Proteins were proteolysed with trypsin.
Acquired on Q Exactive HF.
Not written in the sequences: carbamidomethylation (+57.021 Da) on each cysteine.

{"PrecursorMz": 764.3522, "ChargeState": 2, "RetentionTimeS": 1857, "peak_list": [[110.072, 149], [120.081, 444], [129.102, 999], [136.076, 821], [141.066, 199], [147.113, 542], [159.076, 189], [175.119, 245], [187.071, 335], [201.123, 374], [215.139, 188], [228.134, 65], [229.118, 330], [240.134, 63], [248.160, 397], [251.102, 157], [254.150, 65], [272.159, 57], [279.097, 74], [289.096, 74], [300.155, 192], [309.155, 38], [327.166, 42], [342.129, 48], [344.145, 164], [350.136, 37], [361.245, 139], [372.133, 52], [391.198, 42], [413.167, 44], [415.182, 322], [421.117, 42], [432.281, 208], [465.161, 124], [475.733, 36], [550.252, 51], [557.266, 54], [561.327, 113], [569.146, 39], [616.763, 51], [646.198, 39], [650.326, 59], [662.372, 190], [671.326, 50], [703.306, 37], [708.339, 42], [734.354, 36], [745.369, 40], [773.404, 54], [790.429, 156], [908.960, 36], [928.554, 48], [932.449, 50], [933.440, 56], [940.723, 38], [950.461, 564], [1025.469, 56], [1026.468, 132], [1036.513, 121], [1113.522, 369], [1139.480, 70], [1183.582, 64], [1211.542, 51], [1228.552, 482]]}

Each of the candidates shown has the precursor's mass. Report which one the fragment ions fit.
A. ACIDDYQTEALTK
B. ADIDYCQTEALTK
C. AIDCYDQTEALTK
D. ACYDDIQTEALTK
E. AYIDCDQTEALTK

It is B, ADIDYCQTEALTK.

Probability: 99%
Fragment annotation: y1-H2O at 129.10, imm(Y) at 136.08, y1 at 147.11, a2 at 159.08, b2 at 187.07, internal DI-CO at 201.12, internal LT at 215.14, internal DI at 229.12, y2 at 248.16, internal DY-CO at 251.10, a3 at 272.16, internal DY at 279.10, internal CQ at 289.10, b3 at 300.16, internal DID at 344.15, y3 at 361.25, b4 at 415.18, y4 at 432.28, y8^2+ at 475.73, y9^2+ at 557.27, y5 at 561.33, y6 at 662.37, y11^2+ at 671.33, y7-NH3 at 773.40, y7 at 790.43, y8-H2O at 932.45, y8-NH3 at 933.44, y8 at 950.46, y9 at 1113.52, y10 at 1228.55